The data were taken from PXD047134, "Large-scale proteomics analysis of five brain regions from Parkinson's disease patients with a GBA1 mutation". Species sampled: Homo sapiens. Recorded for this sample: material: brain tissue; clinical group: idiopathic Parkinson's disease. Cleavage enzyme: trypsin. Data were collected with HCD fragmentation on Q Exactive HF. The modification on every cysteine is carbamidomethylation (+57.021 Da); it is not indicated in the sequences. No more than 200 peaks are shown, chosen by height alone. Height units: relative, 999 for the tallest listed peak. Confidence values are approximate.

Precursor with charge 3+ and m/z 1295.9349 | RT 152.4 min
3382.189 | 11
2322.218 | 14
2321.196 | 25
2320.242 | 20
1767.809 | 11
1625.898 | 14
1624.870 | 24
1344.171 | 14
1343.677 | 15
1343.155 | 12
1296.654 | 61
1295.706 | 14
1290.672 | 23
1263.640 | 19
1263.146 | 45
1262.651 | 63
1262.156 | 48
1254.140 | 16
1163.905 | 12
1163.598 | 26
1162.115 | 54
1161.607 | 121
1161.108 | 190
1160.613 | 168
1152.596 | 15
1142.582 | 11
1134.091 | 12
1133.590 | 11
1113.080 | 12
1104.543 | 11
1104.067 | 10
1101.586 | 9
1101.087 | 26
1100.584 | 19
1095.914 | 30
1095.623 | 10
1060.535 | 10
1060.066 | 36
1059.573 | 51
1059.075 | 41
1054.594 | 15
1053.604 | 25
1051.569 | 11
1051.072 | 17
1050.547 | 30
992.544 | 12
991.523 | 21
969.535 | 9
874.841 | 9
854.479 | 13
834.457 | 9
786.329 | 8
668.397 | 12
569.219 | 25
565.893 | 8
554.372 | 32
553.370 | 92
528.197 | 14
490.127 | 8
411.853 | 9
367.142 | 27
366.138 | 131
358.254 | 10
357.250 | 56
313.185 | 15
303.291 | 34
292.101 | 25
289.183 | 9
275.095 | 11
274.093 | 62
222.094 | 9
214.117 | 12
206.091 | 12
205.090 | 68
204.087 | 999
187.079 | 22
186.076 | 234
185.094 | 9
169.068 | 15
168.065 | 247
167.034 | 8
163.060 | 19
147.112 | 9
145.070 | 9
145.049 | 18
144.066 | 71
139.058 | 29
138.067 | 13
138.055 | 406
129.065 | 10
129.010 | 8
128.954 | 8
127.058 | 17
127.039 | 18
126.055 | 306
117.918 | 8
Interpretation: VNVVNSTLAEVHWDPVPLK, glycosylated (about 1769 Da of glycan, composition uncertain)
ID confidence: high, 90%
Neutral mass: 3884.783 Da
Ions assigned:
y3 357.250
y5 553.370
y6 668.397
y7 854.479
y8 991.523
y11 1290.672
b2 214.117
b3 313.185
HexNAc fragment oxonium 138.055
HexNAc fragment oxonium 144.066
HexNAc-2H2O oxonium 168.065
HexNAc-H2O oxonium 186.076
HexNAc oxonium 204.087
HexHexNAc oxonium 366.138
Hex2HexNAc oxonium 528.197
Y0²⁺ 1059.075
Y1²⁺ 1160.613
Y2²⁺ 1262.156
Y3²⁺ 1343.155
Y1 2320.242
HexNAc fragment oxonium 13C 139.058
HexNAc fragment oxonium 13C 145.070
HexNAc-2H2O oxonium 13C 169.068
HexNAc-H2O oxonium 13C 187.079
HexNAc oxonium 13C 205.090
y3 13C 358.254
HexHexNAc oxonium 13C 367.142
y5 13C 554.372
Y0²⁺ 13C 1059.573
Y0²⁺ 13C2 1060.066
Y1²⁺ 13C 1161.108
Y1²⁺ 13C2 1161.607
Y1²⁺ 13C3 1162.115
Y2²⁺ 13C 1262.651
Y2²⁺ 13C2 1263.146
Y2²⁺ 13C3 1263.640